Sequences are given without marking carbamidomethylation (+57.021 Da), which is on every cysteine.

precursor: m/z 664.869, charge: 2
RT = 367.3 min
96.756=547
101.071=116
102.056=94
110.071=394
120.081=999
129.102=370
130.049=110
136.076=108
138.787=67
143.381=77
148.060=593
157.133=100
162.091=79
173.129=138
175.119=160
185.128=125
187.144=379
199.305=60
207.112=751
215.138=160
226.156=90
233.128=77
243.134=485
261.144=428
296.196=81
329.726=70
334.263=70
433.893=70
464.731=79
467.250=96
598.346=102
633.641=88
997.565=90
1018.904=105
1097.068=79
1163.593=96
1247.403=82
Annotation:
m/z 148.060: y1 +E
m/z 261.144: y2 +L
m/z 243.134: b2 +EL
m/z 598.346: b5 +IEI
m/z 997.565: b10
m/z 130.049: y1-H2O
m/z 467.250: b4-H2O
m/z 102.056: a1
m/z 215.138: a2
Suggested sequence: ELIEIISGAAALE [0.90]
PTMs: none | Cleavages seen: 5 of 12 | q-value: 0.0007 | Protein match: ATP synthase subunit gamma (TRIADDRAFT_63188, B3RI33) | Protein positions: 260-272 | Observed mass: 1327.723 Da | Order not fixed by the main ion series: E1-L2, I3-I5, I6-A10

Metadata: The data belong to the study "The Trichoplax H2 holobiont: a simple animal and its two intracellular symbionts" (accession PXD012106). Sampled organism(s): Trichoplax sp. H2. Experimental condition: material: whole animals. Protease for the digest: trypsin. Tandem mass spectra were obtained on Q Exactive by means of HCD fragmentation.